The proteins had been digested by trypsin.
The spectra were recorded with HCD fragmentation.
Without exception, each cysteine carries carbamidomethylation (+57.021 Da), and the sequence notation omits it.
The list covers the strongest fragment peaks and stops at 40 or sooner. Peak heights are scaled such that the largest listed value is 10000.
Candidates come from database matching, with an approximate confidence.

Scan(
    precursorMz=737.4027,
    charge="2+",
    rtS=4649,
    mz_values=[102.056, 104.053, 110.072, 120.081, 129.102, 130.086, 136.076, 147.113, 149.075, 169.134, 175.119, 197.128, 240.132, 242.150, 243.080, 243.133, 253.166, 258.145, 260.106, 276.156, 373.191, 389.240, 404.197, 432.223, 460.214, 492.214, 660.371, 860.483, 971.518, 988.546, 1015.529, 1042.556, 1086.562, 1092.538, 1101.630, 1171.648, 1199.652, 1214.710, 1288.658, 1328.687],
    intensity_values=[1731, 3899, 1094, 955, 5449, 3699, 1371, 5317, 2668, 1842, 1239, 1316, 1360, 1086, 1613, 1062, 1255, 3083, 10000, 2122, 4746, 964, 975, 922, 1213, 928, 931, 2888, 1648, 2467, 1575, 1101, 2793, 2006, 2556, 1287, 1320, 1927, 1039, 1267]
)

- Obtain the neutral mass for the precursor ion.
  Neutral mass = 2 × (m/z − 1.00728) = 1472.791 Da.

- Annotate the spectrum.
  102.056,Imm-E
104.053,Imm-M
129.102,y1-18
130.086,y1-17
147.113,y1
242.150,internal-QL
243.080,b2-17
260.106,b2
373.191,b3
660.371,y5
860.483,y7
971.518,y8-17
988.546,y8
1101.630,y9
1214.710,y10

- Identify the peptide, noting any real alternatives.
  MQLLQSLQEQKK - 90%